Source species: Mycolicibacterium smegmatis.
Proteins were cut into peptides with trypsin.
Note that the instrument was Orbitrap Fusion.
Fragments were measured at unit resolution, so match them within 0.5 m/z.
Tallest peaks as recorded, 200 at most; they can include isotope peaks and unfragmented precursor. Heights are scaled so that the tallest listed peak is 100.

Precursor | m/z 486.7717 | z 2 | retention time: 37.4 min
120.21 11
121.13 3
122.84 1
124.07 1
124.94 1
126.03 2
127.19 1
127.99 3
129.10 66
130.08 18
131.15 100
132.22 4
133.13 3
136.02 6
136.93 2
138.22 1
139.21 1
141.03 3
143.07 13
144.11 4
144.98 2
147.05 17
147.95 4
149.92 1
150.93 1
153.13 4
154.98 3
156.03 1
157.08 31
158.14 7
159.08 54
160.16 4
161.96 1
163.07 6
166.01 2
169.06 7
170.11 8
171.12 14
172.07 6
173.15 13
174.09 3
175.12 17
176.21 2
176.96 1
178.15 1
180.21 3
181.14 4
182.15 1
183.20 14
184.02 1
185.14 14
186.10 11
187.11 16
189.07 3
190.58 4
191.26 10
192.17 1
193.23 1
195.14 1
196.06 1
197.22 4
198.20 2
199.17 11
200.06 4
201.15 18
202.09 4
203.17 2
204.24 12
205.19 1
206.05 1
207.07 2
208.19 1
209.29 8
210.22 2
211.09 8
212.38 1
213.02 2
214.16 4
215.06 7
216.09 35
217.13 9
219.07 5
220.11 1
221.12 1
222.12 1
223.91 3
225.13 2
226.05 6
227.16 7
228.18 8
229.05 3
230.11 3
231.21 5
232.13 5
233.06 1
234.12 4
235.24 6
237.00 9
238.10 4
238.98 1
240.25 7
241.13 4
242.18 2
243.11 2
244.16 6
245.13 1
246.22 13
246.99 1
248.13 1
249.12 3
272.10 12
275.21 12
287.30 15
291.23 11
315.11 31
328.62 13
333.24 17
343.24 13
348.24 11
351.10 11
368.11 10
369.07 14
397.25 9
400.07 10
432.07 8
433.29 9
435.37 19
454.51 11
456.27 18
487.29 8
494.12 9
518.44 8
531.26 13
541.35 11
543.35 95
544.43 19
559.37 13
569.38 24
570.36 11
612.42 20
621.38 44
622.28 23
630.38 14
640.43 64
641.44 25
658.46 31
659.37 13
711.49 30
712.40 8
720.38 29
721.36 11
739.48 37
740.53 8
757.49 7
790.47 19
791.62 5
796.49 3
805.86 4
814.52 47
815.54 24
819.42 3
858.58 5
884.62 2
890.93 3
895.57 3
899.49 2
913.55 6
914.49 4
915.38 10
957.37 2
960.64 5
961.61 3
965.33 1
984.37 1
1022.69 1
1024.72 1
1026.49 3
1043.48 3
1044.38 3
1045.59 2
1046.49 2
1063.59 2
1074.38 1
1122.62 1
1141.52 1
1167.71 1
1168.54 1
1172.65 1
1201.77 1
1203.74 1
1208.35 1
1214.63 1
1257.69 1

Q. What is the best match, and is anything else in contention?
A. SAGVDPLSVK (very high)

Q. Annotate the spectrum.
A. 129.10 y1-H2O | 131.15 a2 | 141.03 b2-H2O | 147.05 y1 | 159.08 b2 | 216.09 b3 | 228.18 y2-H2O | 246.22 y2 | 315.11 b4 | 333.24 y3 | 543.35 y5 | 544.43 y5 isotope | 640.43 b7 | 641.44 b7 isotope | 658.46 y6 | 659.37 y6 isotope | 757.49 y7 | 796.49 y8-H2O | 814.52 y8 | 815.54 y8 isotope